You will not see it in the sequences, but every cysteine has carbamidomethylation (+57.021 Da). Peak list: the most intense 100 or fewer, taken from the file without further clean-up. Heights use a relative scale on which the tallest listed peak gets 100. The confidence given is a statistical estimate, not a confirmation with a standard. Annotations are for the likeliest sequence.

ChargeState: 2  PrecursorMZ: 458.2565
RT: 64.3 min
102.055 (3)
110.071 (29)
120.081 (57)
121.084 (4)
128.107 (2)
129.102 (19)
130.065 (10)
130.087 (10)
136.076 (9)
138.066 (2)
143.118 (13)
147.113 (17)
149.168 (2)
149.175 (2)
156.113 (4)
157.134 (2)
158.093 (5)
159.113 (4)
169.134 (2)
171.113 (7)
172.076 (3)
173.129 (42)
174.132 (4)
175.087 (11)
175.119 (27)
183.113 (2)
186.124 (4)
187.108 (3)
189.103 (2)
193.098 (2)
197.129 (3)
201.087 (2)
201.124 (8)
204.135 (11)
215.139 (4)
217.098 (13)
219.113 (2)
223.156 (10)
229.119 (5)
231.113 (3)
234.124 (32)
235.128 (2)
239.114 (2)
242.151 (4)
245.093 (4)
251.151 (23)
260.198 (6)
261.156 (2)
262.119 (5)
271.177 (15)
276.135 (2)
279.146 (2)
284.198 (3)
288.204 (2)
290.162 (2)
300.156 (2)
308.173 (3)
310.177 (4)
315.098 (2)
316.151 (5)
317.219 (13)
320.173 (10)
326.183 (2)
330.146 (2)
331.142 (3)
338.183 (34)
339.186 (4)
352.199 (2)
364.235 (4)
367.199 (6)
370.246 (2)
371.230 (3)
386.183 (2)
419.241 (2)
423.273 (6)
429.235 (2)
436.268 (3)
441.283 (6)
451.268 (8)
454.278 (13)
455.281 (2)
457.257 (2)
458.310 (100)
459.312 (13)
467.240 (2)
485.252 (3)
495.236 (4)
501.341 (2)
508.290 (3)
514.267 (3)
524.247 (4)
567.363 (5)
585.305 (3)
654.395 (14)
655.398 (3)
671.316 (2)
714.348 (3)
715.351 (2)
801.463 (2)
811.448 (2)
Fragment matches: {"110.071": "Imm-H", "120.081": "Imm-F", "121.084": "Imm-F M+1", "129.102": "y1-H2O", "130.087": "y1-NH3", "147.113": "y1", "186.124": "y2-H2O", "187.108": "y2-NH3", "204.135": "y2", "234.124": "a2", "235.128": "a2 M+1", "245.093": "b2-NH3", "262.119": "b2", "308.173": "HLG internal", "317.219": "y3", "320.173": "SLH-H2O internal", "331.142": "b3-H2O", "338.183": "SLH internal", "339.186": "SLH internal M+1", "364.235": "LHL internal", "436.268": "y4-H2O", "451.268": "SLHL internal", "454.278": "y4", "455.281": "y4 M+1", "485.252": "FSLH internal", "567.363": "y5", "654.395": "y6", "655.398": "y6 M+1", "801.463": "y7"}
ID: NFSLHLGK (0.99)
Mods: none; Molecular formula: C42H66N12O11; Calculated mass: 914.4974 Da; Mass error: +1.1 ppm; Bond coverage: 7 of 7; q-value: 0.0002; Source protein: Endonuclease GajA/Old nuclease/RecF-like AAA domain-containing protein (HMPREF0397_1965, D5RFI0); Position in protein: 72-79; Taxon: Fusobacterium nucleatum; Order taken from the database: none

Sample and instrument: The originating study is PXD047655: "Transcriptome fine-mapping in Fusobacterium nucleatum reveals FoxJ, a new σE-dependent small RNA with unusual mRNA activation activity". Organism of origin: Fusobacterium nucleatum subsp. nucleatum ATCC 23726. The proteins had been digested by trypsin. Precursors were fragmented using HCD; instrument: Orbitrap Fusion.